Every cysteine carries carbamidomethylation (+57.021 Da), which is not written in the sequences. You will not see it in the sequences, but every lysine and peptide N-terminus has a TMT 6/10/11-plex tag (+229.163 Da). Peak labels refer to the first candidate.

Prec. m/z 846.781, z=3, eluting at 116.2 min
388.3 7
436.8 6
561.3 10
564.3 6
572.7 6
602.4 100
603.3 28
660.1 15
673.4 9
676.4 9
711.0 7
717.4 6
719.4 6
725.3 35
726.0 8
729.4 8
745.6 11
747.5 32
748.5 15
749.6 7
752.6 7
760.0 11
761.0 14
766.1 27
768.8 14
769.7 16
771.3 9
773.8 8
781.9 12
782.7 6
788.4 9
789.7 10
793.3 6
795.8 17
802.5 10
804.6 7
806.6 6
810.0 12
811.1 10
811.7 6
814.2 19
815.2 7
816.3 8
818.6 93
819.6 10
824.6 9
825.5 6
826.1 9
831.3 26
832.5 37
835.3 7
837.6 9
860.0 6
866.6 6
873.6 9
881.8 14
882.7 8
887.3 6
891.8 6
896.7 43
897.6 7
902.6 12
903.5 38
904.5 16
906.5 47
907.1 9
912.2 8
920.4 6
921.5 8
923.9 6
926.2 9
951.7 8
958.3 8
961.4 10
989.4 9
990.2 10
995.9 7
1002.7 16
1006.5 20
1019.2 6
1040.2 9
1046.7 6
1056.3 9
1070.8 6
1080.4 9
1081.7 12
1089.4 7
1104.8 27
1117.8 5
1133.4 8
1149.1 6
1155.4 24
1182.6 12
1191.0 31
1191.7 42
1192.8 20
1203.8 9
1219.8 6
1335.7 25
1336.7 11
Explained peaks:
| m/z | ion |
|---|---|
| 747.5 | y6+ |
| 1203.8 | y8+ +VK |
| 725.3 | y10++ +MD |
| 768.8 | y11++ +S |
| 818.6 | y12++ +V |
| 989.4 | y15++ +NID |
| 561.3 | b3+ +TTE |
| 788.4 | b5+ +NI |
| 903.5 | b6+ +D |
| 1002.7 | b7+ +V |
| 1335.7 | b10+ +SMD |
| 896.7 | b12++ +VK |
| 1081.7 | b15++ +PSW |
| 1182.6 | b17++ +TT |
| 729.4 | y6-H2O+ |
| 1104.8 | y7+ or y17++ |
| 748.5 | y6+ isotope |
| 904.5 | b6+ isotope |
| 1336.7 | b10+ isotope |
Sequence: TTENIDVSMDVKPSWTTR
Confidence: high
Modified residues: only the fixed ones | Molecular formula: C104[13C]8H182N26[15N]2O36S | Calculated monoisotopic mass: 2537.3201 Da | Explained intensity: 30% | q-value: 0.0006 | Taxon: Homo sapiens | Stretches of unproven order: T1-E3, N4-I5, M9-D10, V11-K12, P13-W15

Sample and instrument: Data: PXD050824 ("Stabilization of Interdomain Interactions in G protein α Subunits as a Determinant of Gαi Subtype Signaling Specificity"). Source organism: Homo sapiens. Digestion enzyme: trypsin. Instrument: Orbitrap Fusion (fragmentation by CID). MS2 resolution: low (0.5 m/z tolerance).